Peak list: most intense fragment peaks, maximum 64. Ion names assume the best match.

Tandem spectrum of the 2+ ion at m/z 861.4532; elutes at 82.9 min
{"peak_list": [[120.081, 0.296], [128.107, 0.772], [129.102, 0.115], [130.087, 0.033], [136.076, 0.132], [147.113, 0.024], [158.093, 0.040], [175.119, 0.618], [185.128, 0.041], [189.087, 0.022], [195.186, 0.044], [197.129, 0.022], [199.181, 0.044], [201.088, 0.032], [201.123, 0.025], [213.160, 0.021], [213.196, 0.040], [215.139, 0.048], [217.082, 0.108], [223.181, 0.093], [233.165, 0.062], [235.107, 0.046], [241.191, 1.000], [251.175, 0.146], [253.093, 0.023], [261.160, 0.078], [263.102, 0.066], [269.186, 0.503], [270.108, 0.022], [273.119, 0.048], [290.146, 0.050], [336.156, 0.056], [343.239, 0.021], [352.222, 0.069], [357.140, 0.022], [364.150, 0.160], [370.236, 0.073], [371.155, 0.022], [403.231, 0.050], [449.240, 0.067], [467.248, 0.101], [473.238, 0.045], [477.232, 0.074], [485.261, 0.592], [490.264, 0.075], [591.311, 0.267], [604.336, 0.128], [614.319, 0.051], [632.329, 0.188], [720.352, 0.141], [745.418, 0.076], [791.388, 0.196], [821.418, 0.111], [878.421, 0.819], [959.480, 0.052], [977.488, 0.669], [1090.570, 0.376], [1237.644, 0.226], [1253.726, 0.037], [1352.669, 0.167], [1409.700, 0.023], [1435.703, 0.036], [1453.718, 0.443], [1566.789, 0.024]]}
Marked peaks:
| m/z | ion |
|---|---|
| 175.119 | y_1 |
| 290.146 | y_2 |
| 403.231 | y_3 |
| 490.264 | y_4 |
| 591.311 | y_5 |
| 720.352 | y_6 |
| 791.388 | y_7 |
| 878.421 | y_8 |
| 977.488 | y_9 |
| 1090.570 | y_10 |
| 1237.644 | y_11 |
| 1352.669 | y_12 |
| 1453.718 | y_13 |
| 1566.789 | y_14 |
| 269.186 | b_2 |
| 370.236 | b_3 |
| 485.261 | b_4 |
| 632.329 | b_5 |
| 745.418 | b_6 |
| 158.093 | y_1-NH3 |
| 273.119 | y_2-NH3 |
| 473.238 | y_4-NH3 |
| 959.480 | y_9-H2O |
| 1435.703 | y_13-H2O |
| 251.175 | b_2-H2O |
| 352.222 | b_3-H2O |
| 467.248 | b_4-H2O |
| 614.319 | b_5-H2O |
| 128.107 | a_1 |
| 241.191 | a_2 |
| 604.336 | a_5 |
| 189.087 | int TS |
| 197.129 | int IT-H2O |
| 201.088 | int AE |
| 201.123 | int SL |
| 213.160 | int LV |
| 215.139 | int IT |
| 217.082 | int TD |
| 233.165 | int FL-CO |
| 235.107 | int DF-CO |
| 261.160 | int FL |
| 263.102 | int DF |
| 364.150 | int TDF |
| 477.232 | int ITDF |
| 120.081 | Imm-F |
Proposed peptide: (+42.01)-LITDFLVSAETSLDR 0.70
Measured neutral mass: 1720.892 Da

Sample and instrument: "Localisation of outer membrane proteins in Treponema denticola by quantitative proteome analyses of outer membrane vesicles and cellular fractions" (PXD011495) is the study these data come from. This sample is of Treponema denticola ATCC 35405 origin. Sample details: strain: ATCC 35405. Digestion of the proteins employed trypsin. The experiment used Q Exactive as its mass spectrometer.